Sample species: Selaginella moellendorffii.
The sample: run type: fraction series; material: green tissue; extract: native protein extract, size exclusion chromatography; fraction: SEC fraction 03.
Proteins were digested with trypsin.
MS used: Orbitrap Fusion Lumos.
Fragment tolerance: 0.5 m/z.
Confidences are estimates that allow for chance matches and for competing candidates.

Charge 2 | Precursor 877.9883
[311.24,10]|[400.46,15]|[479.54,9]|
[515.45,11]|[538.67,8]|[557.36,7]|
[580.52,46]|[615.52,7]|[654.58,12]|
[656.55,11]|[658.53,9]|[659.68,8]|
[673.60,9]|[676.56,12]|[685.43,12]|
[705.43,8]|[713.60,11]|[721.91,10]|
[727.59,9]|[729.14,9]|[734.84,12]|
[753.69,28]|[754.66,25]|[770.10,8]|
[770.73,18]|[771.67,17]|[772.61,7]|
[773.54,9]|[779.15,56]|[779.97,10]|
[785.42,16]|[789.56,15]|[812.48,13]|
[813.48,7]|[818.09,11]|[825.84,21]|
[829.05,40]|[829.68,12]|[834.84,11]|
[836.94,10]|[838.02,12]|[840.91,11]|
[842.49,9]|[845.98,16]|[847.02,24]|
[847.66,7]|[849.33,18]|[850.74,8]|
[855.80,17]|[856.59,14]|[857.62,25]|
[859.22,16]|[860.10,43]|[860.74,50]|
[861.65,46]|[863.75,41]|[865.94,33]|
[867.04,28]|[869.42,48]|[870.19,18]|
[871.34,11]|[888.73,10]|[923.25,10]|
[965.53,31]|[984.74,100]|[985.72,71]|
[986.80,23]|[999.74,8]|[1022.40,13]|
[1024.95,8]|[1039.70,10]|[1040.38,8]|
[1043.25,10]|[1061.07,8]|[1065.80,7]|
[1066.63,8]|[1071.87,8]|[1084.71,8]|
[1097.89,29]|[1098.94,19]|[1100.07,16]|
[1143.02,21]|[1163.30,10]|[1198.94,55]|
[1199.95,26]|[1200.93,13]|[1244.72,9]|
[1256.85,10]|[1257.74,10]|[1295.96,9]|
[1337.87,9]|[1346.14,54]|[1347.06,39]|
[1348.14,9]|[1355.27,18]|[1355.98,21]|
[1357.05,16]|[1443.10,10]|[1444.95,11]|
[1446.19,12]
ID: VPNVFTLPNDTLLSPK (prob. 0.99)
Modified residues: none | Calculated mass: 1753.9614 Da | Error: +0.3 ppm | Matched intensity: 27% | Taxon: Selaginella moellendorffii | Neutral mass: 1753.962 Da | Order not shown by the fragments: V1-N3, T6-L7, P8-N9, D10-K16
Annotated peaks:
* 773.54 = y_7
* 984.74 = y_9
* 1198.94 = y_11
* 1346.14 = y_12
* 673.60 = y_12^2
* 1444.95 = y_13
* 311.24 = b_3
* 753.69 = b_7-18
* 850.74 = b_8-18
* 658.53 = b_6 or y_6
* 1097.89 = y_10 or b_10
* 869.42 = parent-18^2
* 985.72 = y_9+i
* 1199.95 = y_11+i
* 1347.06 = y_12+i